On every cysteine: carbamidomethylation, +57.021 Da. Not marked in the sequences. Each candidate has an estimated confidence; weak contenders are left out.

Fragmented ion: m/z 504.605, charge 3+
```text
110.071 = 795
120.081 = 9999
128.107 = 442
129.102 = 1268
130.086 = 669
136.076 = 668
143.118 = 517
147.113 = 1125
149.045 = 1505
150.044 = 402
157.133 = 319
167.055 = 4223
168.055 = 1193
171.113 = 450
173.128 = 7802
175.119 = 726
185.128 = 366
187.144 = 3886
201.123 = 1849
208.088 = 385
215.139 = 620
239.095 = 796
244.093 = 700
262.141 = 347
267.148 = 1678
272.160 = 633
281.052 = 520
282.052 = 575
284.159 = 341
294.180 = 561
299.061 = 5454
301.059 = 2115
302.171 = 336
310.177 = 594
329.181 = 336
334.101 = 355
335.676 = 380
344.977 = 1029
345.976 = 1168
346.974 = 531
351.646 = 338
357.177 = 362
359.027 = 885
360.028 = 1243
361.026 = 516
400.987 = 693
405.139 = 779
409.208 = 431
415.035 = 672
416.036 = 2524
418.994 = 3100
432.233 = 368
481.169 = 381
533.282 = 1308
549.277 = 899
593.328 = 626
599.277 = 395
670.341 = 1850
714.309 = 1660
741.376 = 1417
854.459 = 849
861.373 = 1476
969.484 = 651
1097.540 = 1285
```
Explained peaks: 175.119 is y1+ +R; 432.233 is y3+ +AW; 533.282 is y4+ +T; 267.148 is y4++; 670.341 is y5+ +H; 335.676 is y5++; 741.376 is y6+ +A; 854.459 is y7+ +L; 969.484 is y8+ +D; 1097.540 is y10+ +GA; 549.277 is y10++; 201.123 is b2+ +TV; 302.171 is b3+ +T; 284.159 is b3-H2O+; 173.128 is a2+; 244.093 is int. GAD; 272.160 is int. TLG; 357.177 is int. LGAD; 110.071 is immonium H
ID: TVTLGADLAHTAWR, probability 0.99
Mods: none
Molecular formula: C67H106N20O20
Theoretical neutral mass: 1510.7892 Da
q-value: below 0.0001
Precursor neutral mass: 1510.793 Da

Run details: Proteins were digested with trypsin. Fragmentation: HCD; instrument: Q Exactive.